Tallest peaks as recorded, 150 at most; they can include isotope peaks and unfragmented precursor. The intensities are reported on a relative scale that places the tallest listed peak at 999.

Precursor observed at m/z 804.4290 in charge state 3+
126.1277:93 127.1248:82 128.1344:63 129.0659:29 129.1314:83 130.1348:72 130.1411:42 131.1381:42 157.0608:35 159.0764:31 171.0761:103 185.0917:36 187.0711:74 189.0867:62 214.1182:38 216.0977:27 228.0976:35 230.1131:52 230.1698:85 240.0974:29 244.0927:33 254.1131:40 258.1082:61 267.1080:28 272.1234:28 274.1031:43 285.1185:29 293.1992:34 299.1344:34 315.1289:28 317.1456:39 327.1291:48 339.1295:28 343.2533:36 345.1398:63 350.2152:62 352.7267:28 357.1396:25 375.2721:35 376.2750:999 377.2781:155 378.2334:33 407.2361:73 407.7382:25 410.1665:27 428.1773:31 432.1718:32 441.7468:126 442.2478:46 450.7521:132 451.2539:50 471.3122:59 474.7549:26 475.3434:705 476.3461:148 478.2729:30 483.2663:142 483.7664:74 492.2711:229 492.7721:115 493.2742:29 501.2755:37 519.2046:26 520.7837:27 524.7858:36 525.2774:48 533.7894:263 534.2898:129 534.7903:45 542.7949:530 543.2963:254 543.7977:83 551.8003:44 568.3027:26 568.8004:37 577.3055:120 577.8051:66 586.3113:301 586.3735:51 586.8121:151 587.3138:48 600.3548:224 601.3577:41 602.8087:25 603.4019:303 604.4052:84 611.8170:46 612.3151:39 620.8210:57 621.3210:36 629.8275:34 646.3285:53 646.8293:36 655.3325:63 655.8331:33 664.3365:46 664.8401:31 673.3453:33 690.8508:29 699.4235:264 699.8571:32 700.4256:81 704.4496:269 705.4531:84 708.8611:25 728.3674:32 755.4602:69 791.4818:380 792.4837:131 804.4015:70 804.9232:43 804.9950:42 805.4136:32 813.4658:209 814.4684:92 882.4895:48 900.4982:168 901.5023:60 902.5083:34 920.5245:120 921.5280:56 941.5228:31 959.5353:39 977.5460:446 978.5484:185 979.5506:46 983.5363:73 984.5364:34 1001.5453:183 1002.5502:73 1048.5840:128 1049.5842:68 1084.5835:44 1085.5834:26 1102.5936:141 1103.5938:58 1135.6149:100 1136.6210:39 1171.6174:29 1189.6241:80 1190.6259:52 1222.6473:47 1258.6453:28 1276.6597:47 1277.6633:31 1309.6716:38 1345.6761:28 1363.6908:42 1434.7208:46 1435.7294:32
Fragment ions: y1 at 376.2750; y2 at 475.3434; y3 at 603.4019; y4 at 704.4496; y4++ at 352.7267; y5 at 791.4818; y6 at 920.5245; y7 at 977.5460; y8 at 1048.5840; y9 at 1135.6149; y10 at 1222.6473; y11 at 1309.6716; b1 at 343.2533; b3 at 471.3122; b4 at 600.3548; b5 at 699.4235; b6 at 813.4658; b7 at 900.4982; b8 at 1001.5453; b9 at 1102.5936; b10 at 1189.6241; b11 at 1276.6597; b12 at 1363.6908; b13 at 1434.7208; y3-NH3 at 586.3735; y7-H2O at 959.5353; b7-H2O at 882.4895; b8-H2O at 983.5363; b9-H2O at 1084.5835; b10-H2O at 1171.6174; b11-H2O at 1258.6453; b12-H2O at 1345.6761; int. GA at 129.0659; int. SA at 159.0764; int. ST-H2O at 171.0761; int. GE at 187.0711; int. ST at 189.0867; int. VN at 214.1182; int. SAG at 216.0977; int. TQ at 230.1131; int. GAE-H2O at 240.0974; int. GAE at 258.1082; int. GES at 274.1031; int. STQ-H2O at 299.1344; int. STQ at 317.1456; int. SAGE at 345.1398; intact tag at 230.1698; reporter at 126.1277; reporter at 127.1248; reporter at 128.1344; reporter at 129.1314; reporter at 130.1348; reporter at 130.1411; reporter at 131.1381; y1 13C at 377.2781; y2 13C at 476.3461; b4 13C at 601.3577; y3 13C at 604.4052; b5 13C at 700.4256; y4 13C at 705.4531; y5 13C at 792.4837; b6 13C at 814.4684; b7 13C at 901.5023; b7 13C2 at 902.5083; y6 13C at 921.5280; y7 13C at 978.5484; y7 13C2 at 979.5506; b8-H2O 13C at 984.5364; b8 13C at 1002.5502; y8 13C at 1049.5842; b9-H2O 13C at 1085.5834; b9 13C at 1103.5938; y9 13C at 1136.6210; b10 13C at 1190.6259; b11 13C at 1277.6633; b13 13C at 1435.7294
Best candidate: [TMT6plex]-LGAEVNSTTSSSAGESTQVK[TMT6plex], probability 99%
Calculated mass: 2410.2593 Da | Mass error: +2.4 ppm | Explained intensity: 63% | Cleavages seen: 18 of 19 | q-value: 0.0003 | Protein: Phosphoenolpyruvate synthase (DQK91_06945, A0A6P1ZK04) | Residues: 128-147 | Species: Oceanidesulfovibrio marinus | Order taken from the database: G2-A3

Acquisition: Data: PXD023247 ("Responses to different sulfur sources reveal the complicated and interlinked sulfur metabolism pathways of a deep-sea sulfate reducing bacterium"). The sample originates from Oceanidesulfovibrio marinus. Experimental condition: run type: fraction series; strain: CS1; material: cells. The peptides result from digestion with trypsin. These are HCD spectra acquired on Q Exactive Plus.